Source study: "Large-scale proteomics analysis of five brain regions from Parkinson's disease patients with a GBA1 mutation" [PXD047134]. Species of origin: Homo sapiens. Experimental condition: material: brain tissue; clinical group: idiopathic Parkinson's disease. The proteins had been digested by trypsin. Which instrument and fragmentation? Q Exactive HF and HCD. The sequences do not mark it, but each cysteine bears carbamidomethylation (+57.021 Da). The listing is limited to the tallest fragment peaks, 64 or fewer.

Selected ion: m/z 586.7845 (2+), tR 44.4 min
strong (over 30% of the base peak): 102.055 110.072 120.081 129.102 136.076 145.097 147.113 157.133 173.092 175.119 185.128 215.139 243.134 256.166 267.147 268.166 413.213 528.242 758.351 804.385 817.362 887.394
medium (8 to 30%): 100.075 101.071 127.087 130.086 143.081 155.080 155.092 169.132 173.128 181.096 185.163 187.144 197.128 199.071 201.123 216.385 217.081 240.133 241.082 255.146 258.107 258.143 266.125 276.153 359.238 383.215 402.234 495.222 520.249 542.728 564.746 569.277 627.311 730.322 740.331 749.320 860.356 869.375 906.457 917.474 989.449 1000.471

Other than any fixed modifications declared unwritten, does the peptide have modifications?
Yes, report deamidation on N7.

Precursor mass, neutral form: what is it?
Result 1171.554 Da; calc: (m/z − 1.00728) × 2.

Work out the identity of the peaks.
y1+ +K = 147.113, y2+ +E = 276.153, y3+ +H = 413.213, y4+ +N(deam) = 528.242, y5+ +V = 627.311, y6+ +M = 758.351, y7+ +E = 887.394, y8+ +L = 1000.471, b2+ +AT = 173.092, y1-H2O+ = 129.102, y1-NH3+ = 130.086, y2-H2O+ = 258.143, y7-H2O+ = 869.375, b2-H2O+ = 155.080, b3-H2O+ = 268.166, a2+ = 145.097, imm. E = 102.055, imm. H = 110.072

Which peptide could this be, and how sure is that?
ATLEMVN(deam)HEK, 99%